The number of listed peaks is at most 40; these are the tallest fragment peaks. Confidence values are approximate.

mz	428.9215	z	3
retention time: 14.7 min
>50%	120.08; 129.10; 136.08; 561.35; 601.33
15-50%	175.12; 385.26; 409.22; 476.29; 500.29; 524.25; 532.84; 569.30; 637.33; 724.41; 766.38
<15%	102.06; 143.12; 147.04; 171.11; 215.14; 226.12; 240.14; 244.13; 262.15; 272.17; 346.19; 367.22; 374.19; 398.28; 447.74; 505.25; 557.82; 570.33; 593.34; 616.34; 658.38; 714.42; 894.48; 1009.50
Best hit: VAAGIEKAAAEVR (prob. 0.90)
Mass error: +17.8 ppm
Explained intensity: 7%
Protein: Arginine biosynthesis bifunctional protein ArgJ (argJ, A0A8S0XAR5)
Species: Acididesulfobacillus acetoxydans
Order not shown by the fragments: A3-K7, A8-V12
Peak identities: 175.12 (y1), 616.34 (y6), 557.82 (y11²⁺), 593.34 (y12²⁺), 171.11 (b2), 143.12 (a2), 102.06 (imm. E)
Looks chimeric with: FKDKELDFSR, charge 3, m/z 428.89; its peaks: 262.15 (y2), 409.22 (y3), 524.25 (y4), 637.33 (y5), 766.38 (y6), 894.48 (y7), 1009.50 (y8)

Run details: The specimen is from Acididesulfobacillus acetoxydans. The sample: strain: DSM 29876; material: cells; medium: anoxic basal medium with glycerol and yeast extract; time: mid-exponential phase; treatment: sulfate as electron acceptor (20 mM sulfate). Protein cleavage by trypsin. Spectra from Orbitrap Exploris 480, fragmentation method HCD.